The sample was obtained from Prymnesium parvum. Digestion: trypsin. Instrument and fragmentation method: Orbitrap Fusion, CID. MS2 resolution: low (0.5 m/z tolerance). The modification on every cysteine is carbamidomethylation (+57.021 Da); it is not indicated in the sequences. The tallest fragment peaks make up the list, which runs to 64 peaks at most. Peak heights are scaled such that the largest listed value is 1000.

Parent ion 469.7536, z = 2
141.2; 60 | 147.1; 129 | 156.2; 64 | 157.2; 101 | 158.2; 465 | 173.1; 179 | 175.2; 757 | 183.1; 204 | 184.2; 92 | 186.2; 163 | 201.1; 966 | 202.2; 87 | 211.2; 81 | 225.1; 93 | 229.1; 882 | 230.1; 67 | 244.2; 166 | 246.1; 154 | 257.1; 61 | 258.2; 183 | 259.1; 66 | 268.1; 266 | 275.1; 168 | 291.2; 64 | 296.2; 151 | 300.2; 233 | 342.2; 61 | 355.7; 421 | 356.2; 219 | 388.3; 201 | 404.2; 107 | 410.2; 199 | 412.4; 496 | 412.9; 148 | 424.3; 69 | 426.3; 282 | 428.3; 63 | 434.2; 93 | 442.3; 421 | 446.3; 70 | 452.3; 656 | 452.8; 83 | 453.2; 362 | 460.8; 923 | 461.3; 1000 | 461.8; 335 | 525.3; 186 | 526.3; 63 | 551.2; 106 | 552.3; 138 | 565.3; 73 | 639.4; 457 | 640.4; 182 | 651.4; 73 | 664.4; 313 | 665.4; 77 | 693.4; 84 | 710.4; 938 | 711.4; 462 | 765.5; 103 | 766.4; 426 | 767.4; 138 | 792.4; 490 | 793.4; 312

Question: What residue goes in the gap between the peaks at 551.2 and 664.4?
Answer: A residue mass of 113.1, that of leucine or isoleucine (L/I), matches the observed gap of 113.2.

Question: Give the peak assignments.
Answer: 147.1 y1 +K, 275.1 y2 +Q, 388.3 y3 +L, 525.3 y4 +H, 639.4 y5 +N, 710.4 y6 +A, 355.7 y6++, 412.4 y7++ +L, 229.1 b2 +DL, 300.2 b3 +A, 551.2 b5 +NH, 664.4 b6 +L, 792.4 b7 +Q, 257.1 y2-H2O, 258.2 y2-NH3, 693.4 y6-NH3, 211.2 b2-H2O, 201.1 a2, 460.8 precursor-H2O++, 526.3 y4 isotope, 640.4 y5 isotope, 665.4 b6 isotope, 711.4 y6 isotope, 793.4 b7 isotope

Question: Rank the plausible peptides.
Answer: DLANHLQK
Assignment confidence: 0.99
Other possibilities: n/a

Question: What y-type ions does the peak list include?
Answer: y1, y2, y3, y4, y5, y6 and y7.

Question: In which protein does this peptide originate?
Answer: MSP domain-containing protein (AB1Y20_013038, A0AB34IKE5), residues 226 to 233.